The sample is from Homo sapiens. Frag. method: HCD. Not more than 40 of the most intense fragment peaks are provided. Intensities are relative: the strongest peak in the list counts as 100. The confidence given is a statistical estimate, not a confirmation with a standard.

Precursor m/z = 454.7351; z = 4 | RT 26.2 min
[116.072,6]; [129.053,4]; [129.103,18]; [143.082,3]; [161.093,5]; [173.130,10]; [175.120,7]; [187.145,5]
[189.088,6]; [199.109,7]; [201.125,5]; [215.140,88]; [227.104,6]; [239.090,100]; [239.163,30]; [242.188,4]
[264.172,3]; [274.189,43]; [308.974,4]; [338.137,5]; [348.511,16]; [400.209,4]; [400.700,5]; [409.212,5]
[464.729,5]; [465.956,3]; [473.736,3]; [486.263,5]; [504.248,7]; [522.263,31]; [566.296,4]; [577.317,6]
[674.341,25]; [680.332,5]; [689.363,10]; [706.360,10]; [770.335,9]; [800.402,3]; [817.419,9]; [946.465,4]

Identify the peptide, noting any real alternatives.
STLKEDVPEQGKDDVR
ID confidence: very strong

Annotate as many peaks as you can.
y2 = 274.19, y9 2+ = 522.26, b6 = 674.34, y9 3+ = 348.51, y6 = 689.36, y7 = 817.42, y1 = 175.12, y4 = 504.25, b2 = 189.09, y8-H2O 2+ = 464.73, a2 = 161.09, y7-NH3 2+ = 400.70, y7 2+ = 409.21, y8 = 946.47, y7-H2O 2+ = 400.21, y8 2+ = 473.74, y7-NH3 = 800.40

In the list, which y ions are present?
y1, y2, y4, y6, y7, y8 and y9.

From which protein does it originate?
Putative E3 ubiquitin-protein ligase UBR7 (UBR7, Q8N806), residues 234 to 249.

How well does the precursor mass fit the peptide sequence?
The deviation from the calculated m/z of 454.7325 is +5.6 ppm.